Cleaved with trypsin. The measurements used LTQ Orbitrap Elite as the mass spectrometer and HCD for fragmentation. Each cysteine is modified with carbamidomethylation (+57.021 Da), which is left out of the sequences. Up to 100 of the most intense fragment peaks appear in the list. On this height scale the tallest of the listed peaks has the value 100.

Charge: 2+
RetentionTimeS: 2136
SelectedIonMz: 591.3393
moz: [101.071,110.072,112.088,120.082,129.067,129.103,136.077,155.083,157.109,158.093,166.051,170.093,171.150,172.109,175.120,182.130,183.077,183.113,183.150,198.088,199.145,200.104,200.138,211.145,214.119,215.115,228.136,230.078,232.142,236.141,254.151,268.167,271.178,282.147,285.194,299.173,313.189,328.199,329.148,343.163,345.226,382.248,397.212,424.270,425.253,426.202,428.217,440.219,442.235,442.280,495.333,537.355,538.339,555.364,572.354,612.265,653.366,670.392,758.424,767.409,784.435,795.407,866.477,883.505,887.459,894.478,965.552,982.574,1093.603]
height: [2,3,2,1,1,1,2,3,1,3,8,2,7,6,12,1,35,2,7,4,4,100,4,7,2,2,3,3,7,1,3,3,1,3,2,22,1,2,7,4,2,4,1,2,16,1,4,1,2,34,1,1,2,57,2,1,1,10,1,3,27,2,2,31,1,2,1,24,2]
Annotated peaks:
y1 175.120
y2 232.142
y3 345.226
y4 442.280
y5 555.364
y6 670.392
y7 784.435
y8 883.505
y9 982.574
b2 200.104
b3 299.173
y1-H2O 157.109
y1-NH3 158.093
y2-NH3 215.115
y3-NH3 328.199
y4-H2O 424.270
y4-NH3 425.253
y5-NH3 538.339
y6-NH3 653.366
y7-NH3 767.409
y8-NH3 866.477
y9-NH3 965.552
y10-NH3 1093.603
b2-NH3 183.077
b3-NH3 282.147
a2 172.109
a3 271.178
int. VV-CO 171.150
int. LP-CO 183.150
int. VV 199.145
int. QV-CO 200.138
int. LP 211.145
int. VN 214.119
int. QV 228.136
int. ND 230.078
int. PIG 268.167
int. VVN 313.189
int. VND 329.148
int. NDL 343.163
int. VVND 428.217
int. NDLP 440.219
int. VNDL 442.235
Imm-Q 101.071
Imm-R-NH3 112.088
ID: AQVVNDLPIGR [very high, 99%]
Modified residues: none | Formula: C51H88N16O16 | Calculated mass: 1180.6564 Da | Error: +6.4 ppm | Neutral mass: 1180.664 Da | Residues the ladder does not order: A1-Q2